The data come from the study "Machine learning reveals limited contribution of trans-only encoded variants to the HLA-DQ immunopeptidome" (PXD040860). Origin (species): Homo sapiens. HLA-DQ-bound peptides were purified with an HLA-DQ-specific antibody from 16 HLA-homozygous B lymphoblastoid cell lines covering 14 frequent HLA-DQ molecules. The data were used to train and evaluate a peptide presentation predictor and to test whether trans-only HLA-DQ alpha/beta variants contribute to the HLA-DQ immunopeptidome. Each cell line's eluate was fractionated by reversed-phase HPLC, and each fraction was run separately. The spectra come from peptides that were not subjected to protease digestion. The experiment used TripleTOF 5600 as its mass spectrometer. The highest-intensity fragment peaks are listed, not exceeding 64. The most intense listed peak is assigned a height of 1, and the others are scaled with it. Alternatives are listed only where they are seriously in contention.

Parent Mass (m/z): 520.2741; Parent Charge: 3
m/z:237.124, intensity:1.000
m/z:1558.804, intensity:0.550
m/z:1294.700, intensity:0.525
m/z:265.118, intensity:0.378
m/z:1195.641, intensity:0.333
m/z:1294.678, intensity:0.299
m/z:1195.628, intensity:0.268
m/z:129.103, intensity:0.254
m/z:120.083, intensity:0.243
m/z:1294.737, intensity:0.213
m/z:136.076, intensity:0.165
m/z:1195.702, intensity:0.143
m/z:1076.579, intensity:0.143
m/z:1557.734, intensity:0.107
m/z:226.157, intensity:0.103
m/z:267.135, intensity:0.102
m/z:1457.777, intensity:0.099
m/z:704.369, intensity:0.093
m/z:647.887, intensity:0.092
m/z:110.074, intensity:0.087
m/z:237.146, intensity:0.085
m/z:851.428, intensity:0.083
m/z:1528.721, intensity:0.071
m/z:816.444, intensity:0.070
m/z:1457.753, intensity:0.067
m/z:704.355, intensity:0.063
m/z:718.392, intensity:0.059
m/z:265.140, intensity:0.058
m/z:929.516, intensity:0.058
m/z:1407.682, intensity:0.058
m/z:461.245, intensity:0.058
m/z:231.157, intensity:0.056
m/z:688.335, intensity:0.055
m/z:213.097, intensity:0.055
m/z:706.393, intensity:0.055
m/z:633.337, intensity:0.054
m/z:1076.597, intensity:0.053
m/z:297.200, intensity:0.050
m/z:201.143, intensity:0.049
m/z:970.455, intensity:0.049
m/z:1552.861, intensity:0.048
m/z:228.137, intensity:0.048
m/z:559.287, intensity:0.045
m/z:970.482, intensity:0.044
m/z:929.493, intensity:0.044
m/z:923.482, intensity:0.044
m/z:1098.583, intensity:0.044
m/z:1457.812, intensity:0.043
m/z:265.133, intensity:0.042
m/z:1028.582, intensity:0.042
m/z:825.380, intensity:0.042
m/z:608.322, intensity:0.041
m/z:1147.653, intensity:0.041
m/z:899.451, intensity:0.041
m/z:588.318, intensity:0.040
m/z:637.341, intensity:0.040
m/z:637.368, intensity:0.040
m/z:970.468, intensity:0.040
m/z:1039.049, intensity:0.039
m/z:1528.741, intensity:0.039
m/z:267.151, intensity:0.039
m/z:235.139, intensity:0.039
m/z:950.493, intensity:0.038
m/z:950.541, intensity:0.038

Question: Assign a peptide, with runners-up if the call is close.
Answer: TYVPKAFDEKLFT (99%)

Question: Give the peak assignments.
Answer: immonium F at 120.083, immonium Y at 136.076, PK internal at 226.157, a2 at 237.124, b2 at 265.118, y2 at 267.135, b4 at 461.245, PKAFD internal at 559.287, y5 at 637.368, PKAFDE internal at 688.335, y7 at 899.451, y8 at 970.482, y9 at 1098.583, y10 at 1195.641, y11 at 1294.700, y12 at 1457.777

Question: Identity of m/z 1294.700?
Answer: m/z 1294.700 represents y11, namely the last 11 residues (VPKAFDEKLFT), charge 1+.

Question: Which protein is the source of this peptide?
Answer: Albumin (ALB, P02769, Bos taurus), residues 519 to 531.